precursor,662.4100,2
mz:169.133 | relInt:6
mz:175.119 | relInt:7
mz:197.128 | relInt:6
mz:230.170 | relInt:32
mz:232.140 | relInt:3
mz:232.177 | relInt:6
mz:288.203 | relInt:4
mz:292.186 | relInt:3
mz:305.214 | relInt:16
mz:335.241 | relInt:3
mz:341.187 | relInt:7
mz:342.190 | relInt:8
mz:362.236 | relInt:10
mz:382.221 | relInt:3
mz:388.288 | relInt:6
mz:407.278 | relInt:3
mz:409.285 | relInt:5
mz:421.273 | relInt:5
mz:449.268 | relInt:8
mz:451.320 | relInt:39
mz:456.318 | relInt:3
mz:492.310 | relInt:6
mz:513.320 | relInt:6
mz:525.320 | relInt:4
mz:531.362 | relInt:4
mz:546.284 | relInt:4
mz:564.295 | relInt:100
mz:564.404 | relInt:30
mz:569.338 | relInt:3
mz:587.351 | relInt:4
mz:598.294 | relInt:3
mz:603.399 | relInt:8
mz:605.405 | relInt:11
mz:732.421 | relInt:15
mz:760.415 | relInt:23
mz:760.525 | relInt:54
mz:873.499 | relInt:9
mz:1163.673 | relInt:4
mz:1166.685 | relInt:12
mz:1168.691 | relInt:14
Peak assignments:
451.320: y1 +K(+304.21)
564.404: y2 +L
760.525: y4 +PV
362.236: b1 +(+304.21)-G
449.268: b2 +S
564.295: b3 +D
760.415: b5 +PV
873.499: b6 +L
546.284: b3-18
421.273: a2
732.421: a5
169.133: int(PV-28)
197.128: int(PV)
305.214: intact tag
Top candidate: (+304.21)-GSDPVLK(+304.21)
Estimated confidence: 0.99
Modifications: a TMTpro tag on the N-terminus and a TMTpro tag on K7 | Calculated mass: 1322.8055 Da | Mass error: -0.0 ppm | Protein match: Selenoprotein F (Selenof, Q9ERR7) | Residues the ladder does not order: P4-V5

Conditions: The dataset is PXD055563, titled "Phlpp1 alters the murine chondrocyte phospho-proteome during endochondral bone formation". organism=Mus musculus. Sample details: material: chondrocytes; extract: total protein (unenriched); fraction: 04. The sample was digested using trypsin. Note that the instrument was Orbitrap Fusion Lumos.